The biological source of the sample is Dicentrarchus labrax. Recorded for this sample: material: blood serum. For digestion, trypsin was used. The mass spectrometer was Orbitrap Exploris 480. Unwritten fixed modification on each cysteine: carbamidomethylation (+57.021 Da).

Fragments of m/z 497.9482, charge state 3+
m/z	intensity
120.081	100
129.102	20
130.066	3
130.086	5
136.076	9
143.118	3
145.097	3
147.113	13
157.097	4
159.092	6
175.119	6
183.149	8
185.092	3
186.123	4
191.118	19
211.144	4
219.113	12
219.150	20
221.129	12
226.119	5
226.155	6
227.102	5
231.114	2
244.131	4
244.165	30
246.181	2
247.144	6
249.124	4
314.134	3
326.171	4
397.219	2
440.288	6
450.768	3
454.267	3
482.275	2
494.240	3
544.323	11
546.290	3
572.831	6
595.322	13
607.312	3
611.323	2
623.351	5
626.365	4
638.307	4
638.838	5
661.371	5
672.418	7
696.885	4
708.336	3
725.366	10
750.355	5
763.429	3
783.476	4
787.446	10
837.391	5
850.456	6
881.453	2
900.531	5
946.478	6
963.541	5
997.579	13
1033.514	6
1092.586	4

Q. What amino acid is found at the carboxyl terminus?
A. Arginine (R)

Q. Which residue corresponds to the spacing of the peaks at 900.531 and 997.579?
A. With a residue mass of 97.053, proline (P) matches the gap of 97.048.

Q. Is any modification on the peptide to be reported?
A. None to report.

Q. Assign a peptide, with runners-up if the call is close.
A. VFTFPLDKGAAAVR
Posterior probability: 0.99
Also possible: none

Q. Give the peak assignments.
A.
- 120.081: F immonium
- 175.119: y1
- 219.150: a2
- 247.144: b2
- 326.171: int. PLD
- 450.768: y9^2
- 454.267: int. PLDK
- 544.323: y6
- 572.831: y11^2
- 623.351: y12^2
- 672.418: y7
- 696.885: y13^2
- 787.446: y8
- 900.531: y9
- 997.579: y10

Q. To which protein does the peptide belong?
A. Pentraxin family member (LOC127373085, A0A8C4HUZ1), residues 25 to 38.

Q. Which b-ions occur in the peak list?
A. b2.